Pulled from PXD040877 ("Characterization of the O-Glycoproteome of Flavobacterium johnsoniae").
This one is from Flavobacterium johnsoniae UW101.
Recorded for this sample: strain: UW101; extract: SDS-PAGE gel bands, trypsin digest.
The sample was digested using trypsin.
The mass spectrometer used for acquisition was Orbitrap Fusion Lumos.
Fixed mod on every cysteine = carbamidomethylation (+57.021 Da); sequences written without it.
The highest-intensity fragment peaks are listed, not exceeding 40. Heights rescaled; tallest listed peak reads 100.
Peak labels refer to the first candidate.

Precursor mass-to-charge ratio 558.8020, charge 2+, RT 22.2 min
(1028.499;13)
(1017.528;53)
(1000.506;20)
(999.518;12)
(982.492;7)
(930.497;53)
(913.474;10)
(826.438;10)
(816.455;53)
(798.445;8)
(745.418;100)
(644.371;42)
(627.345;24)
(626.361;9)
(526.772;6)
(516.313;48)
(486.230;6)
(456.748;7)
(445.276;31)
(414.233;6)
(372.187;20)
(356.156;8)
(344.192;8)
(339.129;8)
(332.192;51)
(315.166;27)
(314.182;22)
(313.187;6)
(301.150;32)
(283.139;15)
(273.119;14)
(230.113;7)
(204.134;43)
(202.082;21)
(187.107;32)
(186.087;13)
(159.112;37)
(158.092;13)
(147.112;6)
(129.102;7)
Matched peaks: 147.11 is y1; 204.13 is y2; 332.19 is y3; 445.28 is y4; 516.31 is y5; 644.37 is y6; 745.42 is y7; 816.46 is y8; 930.50 is y9; 1017.53 is y10; 187.11 is b2; 301.15 is b3; 372.19 is b4; 913.47 is b9; 129.10 is y1-H2O; 314.18 is y3-H2O; 315.17 is y3-NH3; 627.35 is y6-NH3; 798.45 is y8-H2O; 456.75 is y9-H2O 2+; 999.52 is y10-H2O; 1000.51 is y10-NH3; 283.14 is b3-H2O; 159.11 is a2; 344.19 is a4; 158.09 is NA-CO internal; 186.09 is NA internal; 202.08 is SN internal; 230.11 is TQ internal; 273.12 is SNA internal; 313.19 is QAI internal; 414.23 is TQAI internal
What it could be:
1) VSNATQAIQGK | very strong
Modified residues: none; Molecular formula: C46H81N15O17; Mass error: -3.6 ppm; Matched intensity: 93%; Source protein: SusC-like TonB-dependent receptor (Fjoh_3525, A5FE36); Residues: 133-143; Precursor neutral mass: 1115.589 Da